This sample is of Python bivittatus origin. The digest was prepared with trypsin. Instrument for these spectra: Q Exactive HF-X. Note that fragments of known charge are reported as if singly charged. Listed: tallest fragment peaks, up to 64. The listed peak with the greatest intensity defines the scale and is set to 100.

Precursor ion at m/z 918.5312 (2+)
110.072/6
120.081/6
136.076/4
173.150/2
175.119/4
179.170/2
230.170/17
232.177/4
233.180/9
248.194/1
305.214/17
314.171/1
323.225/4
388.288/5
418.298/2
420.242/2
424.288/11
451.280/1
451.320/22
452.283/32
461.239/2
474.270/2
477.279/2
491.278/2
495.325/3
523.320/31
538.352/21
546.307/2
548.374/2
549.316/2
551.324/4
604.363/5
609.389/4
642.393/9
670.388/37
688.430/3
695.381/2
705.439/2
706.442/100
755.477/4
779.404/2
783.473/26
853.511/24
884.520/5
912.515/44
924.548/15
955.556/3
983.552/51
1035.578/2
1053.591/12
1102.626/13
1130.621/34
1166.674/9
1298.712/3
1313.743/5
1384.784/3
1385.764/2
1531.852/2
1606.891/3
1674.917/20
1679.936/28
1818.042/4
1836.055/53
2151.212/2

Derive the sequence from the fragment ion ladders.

For the precursor at m/z 918.5312 in charge state 2+, the neutral mass is 1835.048 Da.

y ladder, starting at 19.018 for water plus a proton, read from the C-terminus:
y1 451.320: +432.302 = K(+304.21)
y2 538.352: +87.032 = S
y3 609.389: +71.037 = A
y4 706.442: +97.053 = P
y5 853.511: +147.069 = F
y6 924.548: +71.037 = A
y7 1053.591: +129.043 = E
y8 1166.674: +113.083 = L/I
y9 1313.743: +147.069 = F
y10 1384.784: +71.041 = A
Last y ion to MH+: 451.27 = F with the terminal +304.21

b series, N-terminal residue first, counted from a proton (1.007):
b1 452.283: +451.276 = F with the terminal +304.21
b2 523.320: +71.037 = A
b3 670.388: +147.068 = F
b4 783.473: +113.085 = L/I
b5 912.515: +129.042 = E
b6 983.552: +71.037 = A
b7 1130.621: +147.069 = F
b9 1298.712: +168.091 = a gap that may be A + P (this step gives no order)
MH+ - H2O - last b ion: 519.33 = a gap that may be K(+304.21) + S (this step gives no order)

Result: [TMTpro]-FAFLEAFPASK[TMTpro], 1835.048 Da (calculated). The mass differences alone cannot distinguish L from I.

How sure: 99%
Explained peaks: imm(F) (120.081), intact tag (305.214), int(LEA) (314.171), a1 (424.288), y1 (451.320), b1 (452.283), int(AFLE) (461.239), a2 (495.325), b2 (523.320), y2 (538.352), y3 (609.389), a3 (642.393), b3 (670.388), y4-H2O (688.430), y4 (706.442), a4 (755.477), b4 (783.473), y5 (853.511), a5 (884.520), b5 (912.515), y6 (924.548), a6 (955.556), b6 (983.552), y7-H2O (1035.578), y7 (1053.591), a7 (1102.626), b7 (1130.621), y8 (1166.674), b9 (1298.712), y9 (1313.743), y10 (1384.784), precursor (1836.055)